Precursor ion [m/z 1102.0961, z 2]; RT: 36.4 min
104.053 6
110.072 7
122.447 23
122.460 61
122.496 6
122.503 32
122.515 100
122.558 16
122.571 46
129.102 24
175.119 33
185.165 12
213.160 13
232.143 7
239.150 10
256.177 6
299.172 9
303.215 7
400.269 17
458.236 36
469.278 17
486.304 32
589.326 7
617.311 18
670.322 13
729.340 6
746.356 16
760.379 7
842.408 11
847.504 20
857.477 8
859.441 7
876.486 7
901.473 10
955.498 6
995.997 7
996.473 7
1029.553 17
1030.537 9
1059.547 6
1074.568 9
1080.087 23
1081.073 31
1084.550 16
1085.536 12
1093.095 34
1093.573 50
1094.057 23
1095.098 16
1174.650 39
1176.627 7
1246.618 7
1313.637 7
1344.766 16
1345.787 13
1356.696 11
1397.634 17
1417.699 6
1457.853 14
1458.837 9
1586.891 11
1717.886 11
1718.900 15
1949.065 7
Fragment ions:
104.053 Imm-M
175.119 y1
239.150 b2-NH3
256.177 b2
469.278 y4-NH3
486.304 y4
617.311 b5
670.322 b12-NH3++
729.340 b6-NH3
746.356 b6
760.379 b13++
842.408 b7-NH3
847.504 y7
859.441 b7
955.498 b17-H2O++
1029.553 b9
1093.095 parent-H2O++
1093.573 parent-NH3++
1174.650 y10
1344.766 y12
1356.696 b12
1457.853 y13
1586.891 y14
1717.886 b15
1718.900 b15 iso1
Top hit: VRTMEEIGLPTEYVVPLTR [very high, 99%]
Modifications: none
Formula: C98H163N25O30S
Monoisotopic mass: 2202.1718 Da
Mass error: +2.6 ppm
Matched intensity: 39%
Bonds covered: 9 of 18
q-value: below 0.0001
Source protein: Twitching motility protein (Amuc_0165, B2ULW5)
Organism: Akkermansia muciniphila
Observed mass: 2202.178 Da
Order taken from the database: V1-R2, T3-E5, G8-L9, P10-E12, P16-T18

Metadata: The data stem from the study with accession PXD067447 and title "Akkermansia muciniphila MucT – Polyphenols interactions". Sample source (organism): Akkermansia muciniphila ATCC BAA-835. Sample conditions: strain: MucT (ATCC BAA-835); material: cells; medium: basal medium; treatment: vehicle control; time: 12 h. Cleavage enzyme: trypsin. Spectra were recorded on Orbitrap Exploris 480 using HCD fragmentation.